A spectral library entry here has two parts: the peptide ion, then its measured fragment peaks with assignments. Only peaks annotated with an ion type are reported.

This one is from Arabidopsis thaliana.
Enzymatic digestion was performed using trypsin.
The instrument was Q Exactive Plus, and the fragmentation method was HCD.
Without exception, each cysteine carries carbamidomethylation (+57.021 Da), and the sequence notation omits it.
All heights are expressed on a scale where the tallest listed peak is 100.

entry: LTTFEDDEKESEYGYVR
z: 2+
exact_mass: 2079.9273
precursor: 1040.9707
MZ: [1866.788, 1618.677, 1600.670, 1489.653, 1374.599, 1259.586, 1241.572, 1130.548, 1032.462, 1002.449, 984.438, 933.898, 924.888, 883.374, 873.408, 809.842, 800.840, 745.319, 657.334, 621.292, 507.171, 494.271, 437.251, 392.143, 378.162, 360.152, 360.103, 342.090, 316.186, 298.176, 277.118, 274.186, 257.159, 249.122, 221.128, 215.139, 203.102, 197.128, 187.143, 185.091, 175.119, 158.091, 136.075, 120.081, 102.055]
height: [8.6, 38.0, 8.1, 48.3, 28.9, 46.8, 9.9, 64.4, 11.6, 100.0, 25.9, 22.2, 10.4, 23.9, 99.0, 13.9, 9.4, 14.1, 61.5, 8.0, 16.1, 46.7, 10.9, 16.2, 15.0, 10.9, 14.6, 9.5, 9.7, 84.6, 33.7, 16.3, 8.8, 56.4, 74.9, 35.3, 8.5, 62.7, 27.2, 33.7, 81.6, 9.7, 42.7, 64.2, 8.1]
ann: ["y15", "y13", "y13-H2O", "y12", "y11", "y10", "y10-H2O", "y9", "precursor-NH3^2", "y8", "y16^2", "y15^2", "y15-H2O^2", "y14^2", "y7", "y13^2", "y13-H2O^2", "y12^2", "y5", "y10-H2O^2", "int. FEDD", "y4", "y3", "int. FED", "int. TFE", "int. TFE-H2O", "int. EDD", "int. EDD-H2O", "b3", "b3-H2O", "int. FE", "y2", "y2-NH3", "int. TF", "int. TF-CO", "b2", "int. TT", "b2-H2O", "a2", "int. TT-H2O", "y1", "y1-NH3", "imm Y", "imm F", "imm E"]
Confidence in the match: very high